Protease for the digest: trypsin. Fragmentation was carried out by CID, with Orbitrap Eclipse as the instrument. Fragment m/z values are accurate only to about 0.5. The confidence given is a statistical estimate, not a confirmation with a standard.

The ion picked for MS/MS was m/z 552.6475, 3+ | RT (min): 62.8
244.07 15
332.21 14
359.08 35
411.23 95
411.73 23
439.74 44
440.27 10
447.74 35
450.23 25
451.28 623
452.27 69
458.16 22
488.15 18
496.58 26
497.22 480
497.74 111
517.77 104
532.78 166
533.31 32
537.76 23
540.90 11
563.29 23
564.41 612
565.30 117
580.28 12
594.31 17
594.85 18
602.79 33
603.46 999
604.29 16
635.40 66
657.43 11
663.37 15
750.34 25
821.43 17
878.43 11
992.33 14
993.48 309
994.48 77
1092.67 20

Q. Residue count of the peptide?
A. The peptide has 10 residues.

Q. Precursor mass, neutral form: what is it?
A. The neutral mass is 1654.921 Da, from (m/z − 1.00728) × 3.

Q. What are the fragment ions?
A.
| m/z | ion |
|---|---|
| 451.28 | y1 +K(tmtpro) |
| 564.41 | y2 +I |
| 635.40 | b3 +(tmtpro)-C(cam)AV |
| 750.34 | b4 +D |
| 821.43 | b5 +A |
| 411.23 | b5++ |
| 878.43 | b6 +G |
| 439.74 | b6++ |
| 993.48 | b7 +D |
| 497.22 | b7++ |
| 603.46 | b9++ +VI |
| 537.76 | b8-H2O++ |
| 452.27 | y1 isotope |
| 565.30 | y2 isotope |
| 994.48 | b7 isotope |

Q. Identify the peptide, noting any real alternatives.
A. (tmtpro)-C(cam)AVDAGDVIK(tmtpro)
Estimated confidence: almost certain, 99%

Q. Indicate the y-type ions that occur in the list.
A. y1 and y2.